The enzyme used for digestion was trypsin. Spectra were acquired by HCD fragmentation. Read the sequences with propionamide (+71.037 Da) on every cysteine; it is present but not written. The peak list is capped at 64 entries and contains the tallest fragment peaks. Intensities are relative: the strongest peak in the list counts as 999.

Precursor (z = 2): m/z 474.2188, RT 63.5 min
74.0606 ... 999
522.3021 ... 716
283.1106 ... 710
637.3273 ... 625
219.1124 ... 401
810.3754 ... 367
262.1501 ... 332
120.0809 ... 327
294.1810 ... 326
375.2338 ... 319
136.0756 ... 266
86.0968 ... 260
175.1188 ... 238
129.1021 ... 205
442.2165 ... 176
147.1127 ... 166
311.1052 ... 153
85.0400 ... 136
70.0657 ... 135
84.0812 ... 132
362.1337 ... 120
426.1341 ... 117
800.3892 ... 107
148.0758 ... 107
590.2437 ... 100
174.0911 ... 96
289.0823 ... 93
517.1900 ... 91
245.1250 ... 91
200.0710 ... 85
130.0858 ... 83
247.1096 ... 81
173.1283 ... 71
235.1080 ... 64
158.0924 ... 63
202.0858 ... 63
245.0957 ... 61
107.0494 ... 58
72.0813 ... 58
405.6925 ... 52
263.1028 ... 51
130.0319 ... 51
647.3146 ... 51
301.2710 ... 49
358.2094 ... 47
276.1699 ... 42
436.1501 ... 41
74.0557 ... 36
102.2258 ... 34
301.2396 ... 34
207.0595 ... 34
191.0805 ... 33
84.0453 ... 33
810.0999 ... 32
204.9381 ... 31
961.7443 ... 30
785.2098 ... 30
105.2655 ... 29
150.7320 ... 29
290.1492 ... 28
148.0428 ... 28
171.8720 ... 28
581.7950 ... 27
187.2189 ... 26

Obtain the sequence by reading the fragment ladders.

A neutral mass of 946.423 Da follows from the precursor at m/z 474.2188 with charge 2+.

y-ion ladder, read starting at the C-terminus, from H2O plus a proton (19.018):
y1 175.1188: +156.1010 = R
y2 262.1501: +87.0313 = S
y3 375.2338: +113.0837 = L/I
y4 522.3021: +147.0683 = F
y5 637.3273: +115.0252 = D
y6 800.3892: +163.0619 = Y
From the end of the y ladder to the whole peptide (MH+): 147.04 = M(+15.99)

b ladder, read from the N-terminal end, beginning with a proton (1.007):
b2 311.1052: +310.0979 = a mass that would fit M(+15.99) + Y
b3 426.1341: +115.0289 = D

Result: M[Oxidation]YDFLSR, 946.422 Da (calculated). These steps cannot tell L from I.

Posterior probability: 99%
Identified fragments:
L/I immonium 86.0968
F immonium 120.0809
Y immonium 136.0756
y1-NH3+ 158.0924
y1+ 175.1188
DF-CO internal 235.1080
y2-NH3+ 245.1250
y2+ 262.1501
DF internal 263.1028
a2+ 283.1106
b2+ 311.1052
y3-NH3+ 358.2094
b3-CH4SO+ 362.1337
y3+ 375.2338
b3+ 426.1341
precursor-CH4SO++ 442.2165
y4+ 522.3021
y5+ 637.3273
y6+ 800.3892